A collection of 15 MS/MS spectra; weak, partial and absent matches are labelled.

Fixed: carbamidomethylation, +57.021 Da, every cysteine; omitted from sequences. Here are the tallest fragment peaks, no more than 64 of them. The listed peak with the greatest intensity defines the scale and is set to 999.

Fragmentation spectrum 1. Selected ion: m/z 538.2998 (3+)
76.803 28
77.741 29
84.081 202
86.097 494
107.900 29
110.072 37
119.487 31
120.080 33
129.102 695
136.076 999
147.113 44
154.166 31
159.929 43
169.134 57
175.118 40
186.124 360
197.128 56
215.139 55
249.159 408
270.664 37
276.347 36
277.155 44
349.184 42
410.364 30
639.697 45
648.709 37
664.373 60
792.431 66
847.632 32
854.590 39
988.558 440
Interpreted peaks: none made
Top hit: unknown

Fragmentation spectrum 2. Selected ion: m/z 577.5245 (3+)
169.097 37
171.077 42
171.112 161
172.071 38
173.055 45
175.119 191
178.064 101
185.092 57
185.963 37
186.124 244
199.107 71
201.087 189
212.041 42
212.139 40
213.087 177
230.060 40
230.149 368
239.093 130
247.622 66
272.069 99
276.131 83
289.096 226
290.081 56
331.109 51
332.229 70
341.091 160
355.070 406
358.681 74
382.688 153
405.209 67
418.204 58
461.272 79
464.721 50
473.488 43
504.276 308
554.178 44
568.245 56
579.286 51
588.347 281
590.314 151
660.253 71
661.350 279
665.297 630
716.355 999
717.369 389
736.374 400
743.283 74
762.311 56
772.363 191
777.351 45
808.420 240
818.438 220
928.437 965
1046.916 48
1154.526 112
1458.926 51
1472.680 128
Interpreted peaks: none made
Top hit: no peptide assigned

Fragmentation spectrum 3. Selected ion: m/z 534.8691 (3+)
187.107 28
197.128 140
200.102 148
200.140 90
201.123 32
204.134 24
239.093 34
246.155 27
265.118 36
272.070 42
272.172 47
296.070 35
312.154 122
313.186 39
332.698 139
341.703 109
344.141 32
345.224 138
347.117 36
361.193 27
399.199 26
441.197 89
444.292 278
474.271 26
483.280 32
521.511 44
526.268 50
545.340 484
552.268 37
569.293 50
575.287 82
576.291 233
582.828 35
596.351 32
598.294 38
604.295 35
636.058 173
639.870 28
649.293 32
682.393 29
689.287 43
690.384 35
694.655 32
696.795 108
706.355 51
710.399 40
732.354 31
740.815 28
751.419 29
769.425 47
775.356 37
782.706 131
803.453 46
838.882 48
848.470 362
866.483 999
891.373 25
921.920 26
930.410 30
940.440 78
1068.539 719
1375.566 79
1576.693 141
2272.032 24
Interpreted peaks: none made
Top hit: not identified

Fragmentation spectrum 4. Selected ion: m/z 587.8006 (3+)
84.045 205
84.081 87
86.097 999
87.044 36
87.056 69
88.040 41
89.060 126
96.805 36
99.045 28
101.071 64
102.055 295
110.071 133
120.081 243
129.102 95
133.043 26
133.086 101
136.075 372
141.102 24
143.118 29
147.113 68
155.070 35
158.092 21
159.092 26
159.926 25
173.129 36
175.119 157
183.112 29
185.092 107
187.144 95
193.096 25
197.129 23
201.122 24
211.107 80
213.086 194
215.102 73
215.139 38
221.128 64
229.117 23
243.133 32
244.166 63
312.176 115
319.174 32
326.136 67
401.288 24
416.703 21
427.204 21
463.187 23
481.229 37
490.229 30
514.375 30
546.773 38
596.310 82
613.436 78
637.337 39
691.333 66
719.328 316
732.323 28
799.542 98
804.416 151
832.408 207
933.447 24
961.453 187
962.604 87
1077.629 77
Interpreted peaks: none made
Top hit: unidentified

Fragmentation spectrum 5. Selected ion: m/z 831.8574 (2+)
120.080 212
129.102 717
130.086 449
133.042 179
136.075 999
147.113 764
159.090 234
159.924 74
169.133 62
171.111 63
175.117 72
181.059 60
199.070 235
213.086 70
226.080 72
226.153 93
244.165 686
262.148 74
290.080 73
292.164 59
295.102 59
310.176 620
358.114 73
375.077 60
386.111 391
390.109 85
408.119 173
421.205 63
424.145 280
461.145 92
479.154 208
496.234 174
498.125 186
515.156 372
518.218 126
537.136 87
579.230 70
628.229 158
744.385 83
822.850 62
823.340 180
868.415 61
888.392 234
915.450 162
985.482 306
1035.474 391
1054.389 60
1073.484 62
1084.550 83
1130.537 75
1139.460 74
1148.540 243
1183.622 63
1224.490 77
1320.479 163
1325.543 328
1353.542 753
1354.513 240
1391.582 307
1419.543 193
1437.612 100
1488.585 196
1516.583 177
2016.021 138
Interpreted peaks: none made
Top hit: none found

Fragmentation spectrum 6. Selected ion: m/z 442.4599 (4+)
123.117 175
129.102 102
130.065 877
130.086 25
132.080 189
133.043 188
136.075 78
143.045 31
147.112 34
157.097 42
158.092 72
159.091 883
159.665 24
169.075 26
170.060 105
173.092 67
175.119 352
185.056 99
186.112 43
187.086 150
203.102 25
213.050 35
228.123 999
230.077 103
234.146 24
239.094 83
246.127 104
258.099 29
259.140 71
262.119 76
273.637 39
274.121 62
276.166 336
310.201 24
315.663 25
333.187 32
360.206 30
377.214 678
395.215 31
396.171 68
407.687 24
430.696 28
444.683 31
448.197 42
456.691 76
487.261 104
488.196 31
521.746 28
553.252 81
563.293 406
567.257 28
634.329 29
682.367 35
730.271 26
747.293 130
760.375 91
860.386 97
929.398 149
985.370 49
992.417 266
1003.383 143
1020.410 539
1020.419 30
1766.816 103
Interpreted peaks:
175.12 y1
276.17 y2
377.21 y3
563.29 y4
634.33 y5
230.08 b2
747.29 b6
860.39 b7
430.70 b7^2
1020.41 b8
158.09 y1-NH3
259.14 y2-NH3
273.64 y4-NH3^2
760.38 y12-H2O^2
213.05 b2-NH3
730.27 b6-NH3
1003.38 b8-NH3
992.42 a8
1766.82 parent
203.10 int(TT)
246.13 int(IC-CO)
274.12 int(IC)
133.04 immonium C(cam)
159.09 immonium W
Top hit: DNGWHHICIAWTTR - secure
Calculated monoisotopic mass: 1765.8107 Da
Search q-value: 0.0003

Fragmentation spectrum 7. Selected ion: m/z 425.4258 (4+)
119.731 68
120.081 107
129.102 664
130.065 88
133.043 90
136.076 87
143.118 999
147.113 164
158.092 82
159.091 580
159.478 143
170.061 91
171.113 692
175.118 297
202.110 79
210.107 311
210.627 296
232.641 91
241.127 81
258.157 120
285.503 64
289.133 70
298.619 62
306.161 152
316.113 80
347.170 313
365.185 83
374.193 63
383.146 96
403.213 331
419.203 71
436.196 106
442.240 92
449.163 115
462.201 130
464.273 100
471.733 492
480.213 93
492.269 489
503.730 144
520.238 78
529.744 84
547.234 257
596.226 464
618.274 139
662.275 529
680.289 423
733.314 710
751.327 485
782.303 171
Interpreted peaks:
175.12 y1
306.16 y2
403.21 y3
202.11 y3^2
503.73 y8^2
289.13 b2
449.16 b3
158.09 y1-NH3
471.73 y8-CH4SO^2
133.04 immonium C(cam)
Top hit: KCCEDGM(ox)RENPMR - probable
Calculated monoisotopic mass: 1697.6742 Da
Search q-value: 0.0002

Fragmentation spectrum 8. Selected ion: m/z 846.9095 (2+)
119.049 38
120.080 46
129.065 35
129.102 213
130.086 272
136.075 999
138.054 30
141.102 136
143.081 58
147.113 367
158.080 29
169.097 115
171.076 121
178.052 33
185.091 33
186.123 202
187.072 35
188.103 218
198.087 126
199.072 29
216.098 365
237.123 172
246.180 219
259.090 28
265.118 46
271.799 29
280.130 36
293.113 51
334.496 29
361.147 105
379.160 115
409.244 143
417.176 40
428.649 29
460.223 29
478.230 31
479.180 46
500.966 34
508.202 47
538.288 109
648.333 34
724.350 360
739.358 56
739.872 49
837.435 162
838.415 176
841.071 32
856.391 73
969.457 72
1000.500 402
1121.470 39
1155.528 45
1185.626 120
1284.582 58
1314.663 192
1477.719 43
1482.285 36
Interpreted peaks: none made
Top hit: unidentified

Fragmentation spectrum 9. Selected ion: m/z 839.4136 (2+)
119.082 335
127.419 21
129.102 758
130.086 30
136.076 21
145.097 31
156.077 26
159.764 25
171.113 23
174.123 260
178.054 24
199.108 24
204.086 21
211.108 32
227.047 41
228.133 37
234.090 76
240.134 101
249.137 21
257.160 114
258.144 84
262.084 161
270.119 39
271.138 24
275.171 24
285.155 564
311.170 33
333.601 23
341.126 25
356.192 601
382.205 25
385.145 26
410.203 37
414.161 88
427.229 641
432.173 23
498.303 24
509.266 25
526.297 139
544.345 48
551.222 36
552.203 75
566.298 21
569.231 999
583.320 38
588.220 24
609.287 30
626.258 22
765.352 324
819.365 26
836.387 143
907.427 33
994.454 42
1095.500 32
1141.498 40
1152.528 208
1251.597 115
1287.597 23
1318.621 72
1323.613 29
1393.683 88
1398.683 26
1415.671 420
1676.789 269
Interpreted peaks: none made
Top hit: not identified

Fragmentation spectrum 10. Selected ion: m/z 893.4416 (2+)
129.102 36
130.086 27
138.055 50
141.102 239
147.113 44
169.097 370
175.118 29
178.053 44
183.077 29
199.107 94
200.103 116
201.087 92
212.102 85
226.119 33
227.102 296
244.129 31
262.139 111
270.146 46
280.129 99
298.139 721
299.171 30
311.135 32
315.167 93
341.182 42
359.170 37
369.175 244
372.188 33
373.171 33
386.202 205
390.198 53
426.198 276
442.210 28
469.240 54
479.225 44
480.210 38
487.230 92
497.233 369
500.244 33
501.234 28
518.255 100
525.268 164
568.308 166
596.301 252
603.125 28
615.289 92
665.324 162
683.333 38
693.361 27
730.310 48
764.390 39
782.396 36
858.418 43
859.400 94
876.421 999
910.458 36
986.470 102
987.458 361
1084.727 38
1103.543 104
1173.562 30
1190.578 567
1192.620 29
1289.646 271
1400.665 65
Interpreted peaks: none made
Top hit: none found

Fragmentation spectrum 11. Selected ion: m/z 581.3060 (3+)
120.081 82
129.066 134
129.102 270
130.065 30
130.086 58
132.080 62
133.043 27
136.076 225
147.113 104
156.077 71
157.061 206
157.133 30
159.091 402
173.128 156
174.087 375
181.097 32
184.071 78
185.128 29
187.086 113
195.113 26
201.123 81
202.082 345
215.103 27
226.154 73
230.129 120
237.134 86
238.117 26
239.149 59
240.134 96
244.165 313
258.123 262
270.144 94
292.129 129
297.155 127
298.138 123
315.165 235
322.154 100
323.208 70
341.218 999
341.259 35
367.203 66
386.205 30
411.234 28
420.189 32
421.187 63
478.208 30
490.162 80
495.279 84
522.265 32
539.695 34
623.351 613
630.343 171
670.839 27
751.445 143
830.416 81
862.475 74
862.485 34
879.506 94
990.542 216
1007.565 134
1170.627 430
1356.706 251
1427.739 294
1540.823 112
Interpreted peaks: none made
Top hit: unidentified

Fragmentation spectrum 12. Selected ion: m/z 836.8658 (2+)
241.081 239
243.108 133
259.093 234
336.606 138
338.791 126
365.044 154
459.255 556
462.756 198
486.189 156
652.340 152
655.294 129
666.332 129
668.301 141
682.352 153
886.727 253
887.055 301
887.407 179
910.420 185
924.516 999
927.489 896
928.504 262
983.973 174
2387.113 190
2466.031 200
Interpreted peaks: none made
Top hit: unassigned

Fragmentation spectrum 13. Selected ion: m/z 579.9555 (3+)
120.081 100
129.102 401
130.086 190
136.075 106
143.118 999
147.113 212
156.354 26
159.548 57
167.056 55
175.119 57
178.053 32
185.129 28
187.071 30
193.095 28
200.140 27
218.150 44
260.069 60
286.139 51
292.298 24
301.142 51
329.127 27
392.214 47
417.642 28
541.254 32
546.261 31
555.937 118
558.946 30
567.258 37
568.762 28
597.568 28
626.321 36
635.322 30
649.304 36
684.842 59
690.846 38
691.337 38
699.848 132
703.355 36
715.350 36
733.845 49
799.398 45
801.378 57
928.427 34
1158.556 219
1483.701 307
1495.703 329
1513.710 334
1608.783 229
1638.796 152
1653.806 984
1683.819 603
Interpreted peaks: none made
Top hit: unknown

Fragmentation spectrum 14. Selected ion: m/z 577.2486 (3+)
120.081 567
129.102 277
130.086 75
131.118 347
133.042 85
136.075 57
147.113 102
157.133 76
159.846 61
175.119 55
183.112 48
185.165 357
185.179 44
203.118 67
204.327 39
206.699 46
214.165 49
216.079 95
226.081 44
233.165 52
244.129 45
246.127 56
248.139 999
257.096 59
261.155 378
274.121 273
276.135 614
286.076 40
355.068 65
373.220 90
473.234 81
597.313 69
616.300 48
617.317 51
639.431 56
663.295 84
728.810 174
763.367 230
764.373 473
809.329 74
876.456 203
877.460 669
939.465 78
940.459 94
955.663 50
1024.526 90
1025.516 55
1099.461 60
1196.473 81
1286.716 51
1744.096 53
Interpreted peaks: none made
Top hit: no reliable match

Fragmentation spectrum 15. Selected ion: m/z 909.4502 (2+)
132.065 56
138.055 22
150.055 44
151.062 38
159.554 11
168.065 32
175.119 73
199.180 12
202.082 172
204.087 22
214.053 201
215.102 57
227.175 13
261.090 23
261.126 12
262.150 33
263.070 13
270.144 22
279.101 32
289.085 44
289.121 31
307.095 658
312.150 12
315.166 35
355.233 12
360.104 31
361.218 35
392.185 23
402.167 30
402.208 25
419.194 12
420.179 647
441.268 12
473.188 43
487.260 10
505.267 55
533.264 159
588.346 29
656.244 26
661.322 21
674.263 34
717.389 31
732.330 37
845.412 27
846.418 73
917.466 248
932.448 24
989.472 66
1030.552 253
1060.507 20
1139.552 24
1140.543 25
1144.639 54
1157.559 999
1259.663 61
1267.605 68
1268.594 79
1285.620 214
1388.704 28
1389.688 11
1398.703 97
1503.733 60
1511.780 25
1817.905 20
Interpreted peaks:
175.12 y1
262.15 y2
917.47 y8
1030.55 y9
1503.73 y13
202.08 b2
315.17 b3
1398.70 y12-H2O
1817.91 parent
Top hit: NSISDDRLETQSLPSR - uncertain

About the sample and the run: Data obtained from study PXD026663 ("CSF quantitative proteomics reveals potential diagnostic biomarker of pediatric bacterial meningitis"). The sample was taken from Homo sapiens. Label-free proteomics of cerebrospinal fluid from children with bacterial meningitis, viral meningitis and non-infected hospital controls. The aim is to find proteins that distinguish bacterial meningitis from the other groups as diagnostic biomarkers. The sample was digested using trypsin. Acquisition instrument: Q Exactive. Peaks come from MaxQuant's processed lists, in which most multiply charged fragments are given as 1+.